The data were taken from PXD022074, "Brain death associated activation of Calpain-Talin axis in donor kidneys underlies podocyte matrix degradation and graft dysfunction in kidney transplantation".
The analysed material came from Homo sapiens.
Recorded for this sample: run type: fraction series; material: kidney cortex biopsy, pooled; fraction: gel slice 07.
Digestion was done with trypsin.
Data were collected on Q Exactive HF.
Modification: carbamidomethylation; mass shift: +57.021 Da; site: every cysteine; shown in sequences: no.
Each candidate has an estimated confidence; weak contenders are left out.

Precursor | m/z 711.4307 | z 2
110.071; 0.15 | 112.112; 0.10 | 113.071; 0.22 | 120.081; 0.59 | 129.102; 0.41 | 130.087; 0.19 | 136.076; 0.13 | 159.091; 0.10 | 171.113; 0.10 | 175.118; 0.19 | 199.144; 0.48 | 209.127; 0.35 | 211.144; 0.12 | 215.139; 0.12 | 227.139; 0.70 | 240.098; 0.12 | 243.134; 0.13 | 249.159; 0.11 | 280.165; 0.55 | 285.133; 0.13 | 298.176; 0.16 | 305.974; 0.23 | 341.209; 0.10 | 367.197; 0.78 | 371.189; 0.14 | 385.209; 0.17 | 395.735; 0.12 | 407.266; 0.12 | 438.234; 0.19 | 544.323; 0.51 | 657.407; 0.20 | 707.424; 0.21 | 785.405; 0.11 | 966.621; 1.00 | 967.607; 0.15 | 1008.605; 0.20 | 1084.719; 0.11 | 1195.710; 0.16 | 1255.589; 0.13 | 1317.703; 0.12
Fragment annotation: 407.266 y3 +FLK; 544.323 y4 +H; 657.407 y5 +I; 966.621 y8 +PLV; 1195.710 y11 +ASA; 227.139 b2 +[Delta:H(2)C(2)]-LS; 298.176 b3 +A; 385.209 b4 +S; 129.102 y1-H2O; 130.087 y1-NH3; 209.127 b2-H2O; 280.165 b3-H2O; 367.197 b4-H2O; 438.234 b5-H2O; 112.112 a1; 199.144 a2; 211.144 int. PL; 285.133 int. HF; 707.424 int. PLVIHF; 110.071 immonium H; 120.081 immonium F
Proposed sequence: [Delta:H(2)C(2)]-LSASAPLVIHFLK - highly likely
Modified residues: an acetaldehyde adduct on the N-terminus
Theoretical neutral mass: 1420.8442 Da
Precursor error: +1.8 ppm
Bonds covered: 7 of 12
Protein: Cadherin-16 (CDH16, O75309)
Organism: Homo sapiens
Observed mass: 1420.847 Da
Order not fixed by the main ion series: L1-S2, P6-V8, F11-K13